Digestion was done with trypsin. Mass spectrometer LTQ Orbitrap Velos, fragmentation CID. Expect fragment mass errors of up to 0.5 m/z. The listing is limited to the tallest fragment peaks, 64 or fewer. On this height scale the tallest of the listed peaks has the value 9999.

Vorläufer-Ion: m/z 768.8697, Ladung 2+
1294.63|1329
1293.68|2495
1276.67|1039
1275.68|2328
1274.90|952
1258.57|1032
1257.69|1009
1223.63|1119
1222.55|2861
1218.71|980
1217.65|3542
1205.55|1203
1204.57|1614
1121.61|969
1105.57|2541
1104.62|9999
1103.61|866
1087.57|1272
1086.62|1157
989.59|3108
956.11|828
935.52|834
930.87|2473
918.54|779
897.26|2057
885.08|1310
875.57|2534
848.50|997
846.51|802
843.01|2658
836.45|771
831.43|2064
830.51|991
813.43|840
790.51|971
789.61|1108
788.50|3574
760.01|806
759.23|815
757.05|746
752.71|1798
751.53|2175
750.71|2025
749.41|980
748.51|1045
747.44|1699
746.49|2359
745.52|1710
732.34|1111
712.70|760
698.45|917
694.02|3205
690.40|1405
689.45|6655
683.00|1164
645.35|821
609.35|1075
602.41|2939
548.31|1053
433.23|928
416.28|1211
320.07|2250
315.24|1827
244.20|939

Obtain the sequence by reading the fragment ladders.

Converting the precursor at m/z 768.8697 (2+) to neutral mass gives 1535.725 Da.

y series, reading in from the C-terminus, initial value water plus a proton (19.018):
y2 244.20: +225.18 = a gap that could be K/Q + P
y3 315.24: +71.04 = A
y4 416.28: +101.04 = T
y5 602.41: +186.13 = W
y6 689.45: +87.04 = S
y7 788.50: +99.05 = V
y8 875.57: +87.07 = S
y9 989.59: +114.02 = N
y10 1104.62: +115.03 = D
y11 1217.65: +113.03 = L/I
Remainder from the last y ion to MH+: 319.08 = a gap that could be R + Y

b-ion series, N-terminus onward, starting at 1.007 (a proton):
b ion 320.07: +319.06 = a gap that could be R + Y
b ion 433.23: +113.16 = L/I
b ion 548.31: +115.08 = D
b ion 848.50: +300.19 = a gap that could be H + Y, or N + W
b ion 935.52: +87.02 = S
b ion 1121.61: +186.09 = W
b ion 1222.55: +100.94 = T
b ion 1293.68: +71.13 = A
Subtracting water and the last b ion from MH+: 225.04 = a gap that could be K/Q + P

Sequence with mass gaps: (319.06 Da)LDNSVSWTA(225.18 Da). L stands for leucine or isoleucine, which have the same mass.

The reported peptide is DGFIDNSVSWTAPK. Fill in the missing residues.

DGF weighs 319.117, for the gap of 319.06.
PK weighs 225.148, for the gap of 225.18.
Total: 1535.726 Da calculated, 1535.725 Da from the precursor.

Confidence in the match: firm
Marked peaks: 244.20 -> y2; 315.24 -> y3; 320.07 -> b3; 416.28 -> y4; 433.23 -> b4; 548.31 -> b5; 602.41 -> y5; 609.35 -> y11(2+); 645.35 -> b6-17; 683.00 -> y12(2+); 689.45 -> y6; 690.40 -> y6 M+1; 732.34 -> b7-17; 788.50 -> y7; 789.61 -> y7 M+1; 830.51 -> b8-18; 831.43 -> b8-17; 848.50 -> b8; 875.57 -> y8; 918.54 -> b9-17; 935.52 -> b9; 989.59 -> y9; 1086.62 -> y10-18; 1087.57 -> y10-17; 1103.61 -> b10-18; 1104.62 -> y10; 1105.57 -> y10 M+1; 1121.61 -> b10; 1204.57 -> b11-18; 1217.65 -> y11; 1218.71 -> y11 M+1; 1222.55 -> b11; 1223.63 -> b11 M+1; 1275.68 -> b12-18; 1293.68 -> b12; 1294.63 -> b12 M+1